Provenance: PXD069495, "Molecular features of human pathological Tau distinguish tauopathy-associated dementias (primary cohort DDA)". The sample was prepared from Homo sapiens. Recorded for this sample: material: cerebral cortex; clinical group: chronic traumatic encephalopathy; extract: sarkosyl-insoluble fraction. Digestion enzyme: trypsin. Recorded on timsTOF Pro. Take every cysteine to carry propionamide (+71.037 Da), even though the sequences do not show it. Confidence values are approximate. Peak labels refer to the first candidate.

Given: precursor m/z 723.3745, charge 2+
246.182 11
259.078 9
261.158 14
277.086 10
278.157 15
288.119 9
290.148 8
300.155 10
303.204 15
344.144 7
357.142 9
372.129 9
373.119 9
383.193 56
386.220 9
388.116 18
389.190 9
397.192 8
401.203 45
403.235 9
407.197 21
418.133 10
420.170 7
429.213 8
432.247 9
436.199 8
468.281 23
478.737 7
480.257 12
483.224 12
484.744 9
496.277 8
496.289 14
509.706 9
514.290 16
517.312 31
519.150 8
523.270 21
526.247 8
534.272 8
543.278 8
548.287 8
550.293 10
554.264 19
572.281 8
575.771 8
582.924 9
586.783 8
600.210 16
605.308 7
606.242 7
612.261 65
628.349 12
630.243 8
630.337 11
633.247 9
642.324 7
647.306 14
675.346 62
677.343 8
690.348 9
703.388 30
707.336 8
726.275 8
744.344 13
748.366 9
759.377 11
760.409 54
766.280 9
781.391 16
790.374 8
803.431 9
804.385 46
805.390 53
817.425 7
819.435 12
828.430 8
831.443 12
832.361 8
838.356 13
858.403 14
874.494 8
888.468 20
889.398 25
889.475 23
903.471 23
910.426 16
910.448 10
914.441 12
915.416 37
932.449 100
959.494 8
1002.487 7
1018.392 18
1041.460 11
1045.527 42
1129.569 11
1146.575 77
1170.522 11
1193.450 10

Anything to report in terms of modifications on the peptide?
None.

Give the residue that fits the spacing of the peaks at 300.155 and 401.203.
The difference is 101.048, which corresponds to threonine (T), residue mass 101.048.

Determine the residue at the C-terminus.
It is lysine (K).

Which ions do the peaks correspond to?
246.182 is y2+, 300.155 is b3+, 303.204 is y3+, 383.193 is b4-H2O+, 401.203 is b4+, 432.247 is y4+, 496.277 is b5-H2O+, 514.290 is b5+, 523.270 is y9++, 630.337 is y11++, 675.346 is y6+, 804.385 is y7+, 914.441 is y8-H2O+, 915.416 is y8-NH3+, 932.449 is y8+, 1045.527 is y9+, 1129.569 is y10-NH3+, 1146.575 is y10+

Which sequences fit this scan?
GEITIQEGWEGVK, probability 0.99

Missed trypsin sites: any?
Count: 0.

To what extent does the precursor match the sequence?
Since the calculated m/z is 723.3672, the error works out to +10.1 ppm.